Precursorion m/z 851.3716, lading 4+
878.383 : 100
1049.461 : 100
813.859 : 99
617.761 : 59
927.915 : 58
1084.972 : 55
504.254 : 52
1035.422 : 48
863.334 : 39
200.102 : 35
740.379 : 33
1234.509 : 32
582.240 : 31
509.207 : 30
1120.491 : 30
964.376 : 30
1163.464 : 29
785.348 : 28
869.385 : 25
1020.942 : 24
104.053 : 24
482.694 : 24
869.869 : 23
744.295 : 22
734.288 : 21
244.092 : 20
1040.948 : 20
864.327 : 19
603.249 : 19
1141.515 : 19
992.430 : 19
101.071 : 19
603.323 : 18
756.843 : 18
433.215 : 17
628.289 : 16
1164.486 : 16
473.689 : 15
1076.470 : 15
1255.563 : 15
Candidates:
* MRDAEMETAQAAGGEVEGGEQNGGSAEHVANGSR - almost certain
Modified residues: none | Molecular formula: C132H212N46O56S2 | Calculated monoisotopic mass: 3401.4597 Da | Intensity explained: 96% | Bonds covered: 21 of 33 | Protein match: VOC domain-containing protein (AXG93_3040s1390, A0A176W188) | Residues: 1-34 | Precursor neutral mass: 3401.457 Da | Stretches of unproven order: M1-E5, E20-Q21, G23-E27, N31-R34
Peak identities: 101.071 -> imm(Q), 104.053 -> imm(M), 200.102 -> int AQ, 244.092 -> int GGE, 433.215 -> y_4, 473.689 -> b_8-H2O²⁺, 482.694 -> b_8²⁺, 504.254 -> y_5, 509.207 -> b_9-H2O²⁺, 582.240 -> b_10²⁺, 603.249 -> b_5, 603.323 -> y_6, 617.761 -> b_11²⁺, 628.289 -> y_13²⁺, 734.288 -> b_6, 740.379 -> y_7, 756.843 -> y_15²⁺, 785.348 -> y_16²⁺, 813.859 -> y_17²⁺, 863.334 -> b_7, 869.385 -> y_18-H2O²⁺, 869.869 -> y_18-NH3²⁺, 878.383 -> y_18²⁺, 927.915 -> y_19²⁺, 964.376 -> b_8, 992.430 -> y_20²⁺, 1020.942 -> y_21²⁺, 1035.422 -> b_9, 1040.948 -> y_22-NH3²⁺, 1049.461 -> y_22²⁺, 1076.470 -> y_23-NH3²⁺, 1084.972 -> y_23²⁺, 1120.491 -> y_24²⁺, 1141.515 -> y_12, 1163.464 -> b_10, 1234.509 -> b_11, 1255.563 -> y_13

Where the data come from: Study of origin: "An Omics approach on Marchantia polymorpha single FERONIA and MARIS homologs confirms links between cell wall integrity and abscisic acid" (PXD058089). The sample was obtained from Marchantia polymorpha. Protein cleavage by trypsin. MS/MS on Q Exactive Plus, fragmentation by HCD.